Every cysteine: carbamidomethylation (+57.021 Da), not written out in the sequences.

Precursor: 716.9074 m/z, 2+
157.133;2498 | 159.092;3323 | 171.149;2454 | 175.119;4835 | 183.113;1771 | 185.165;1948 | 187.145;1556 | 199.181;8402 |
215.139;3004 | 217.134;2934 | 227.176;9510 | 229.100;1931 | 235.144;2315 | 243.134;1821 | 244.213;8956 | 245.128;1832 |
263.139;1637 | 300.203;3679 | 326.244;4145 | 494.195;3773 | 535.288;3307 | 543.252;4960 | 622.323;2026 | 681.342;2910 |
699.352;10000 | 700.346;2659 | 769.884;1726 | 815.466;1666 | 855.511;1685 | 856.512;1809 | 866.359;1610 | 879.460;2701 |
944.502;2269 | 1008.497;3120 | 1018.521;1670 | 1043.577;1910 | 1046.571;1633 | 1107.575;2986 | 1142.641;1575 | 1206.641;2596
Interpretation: LIVVESGLSQM(+15.99)IK
Estimated confidence: secure
Lower-ranked matches: none found
Elemental formula: C63H113N15O20S; Monoisotopic mass: 1431.8007 Da; Intensity explained: 36%; Cleavages seen: 6 of 12; Protein match: SnoRNA binding protein, putative (EHI_183900, C4MAW3); Location: 89-101; Species: Entamoeba histolytica; Measured neutral mass: 1431.800 Da; Residues the ladder does not order: S6-L8, Q10-K13
Peaks accounted for: a2 = 199.181 | b2 = 227.176 | b3 = 326.244 | y4 = 535.288 | y5 = 622.323 | y8-CH4SO = 815.466 | y8 = 879.460 | y9-CH4SO = 944.502 | y9 = 1008.497 | y10-CH4SO = 1043.577 | y10 = 1107.575 | y11-CH4SO = 1142.641 | y11 = 1206.641

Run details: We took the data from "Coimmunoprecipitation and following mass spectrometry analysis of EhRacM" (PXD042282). Organism of origin: Entamoeba histolytica HM-1:IMSS. The sample: strain: HM-1:IMSS; material: trophozoites; genotype: HA-EhRacM overexpression; treatment: DSP crosslinking; medium: BIS medium; extract: anti-HA co-immunoprecipitation eluate. Proteolysis: trypsin. MS/MS acquired on Orbitrap Fusion Lumos.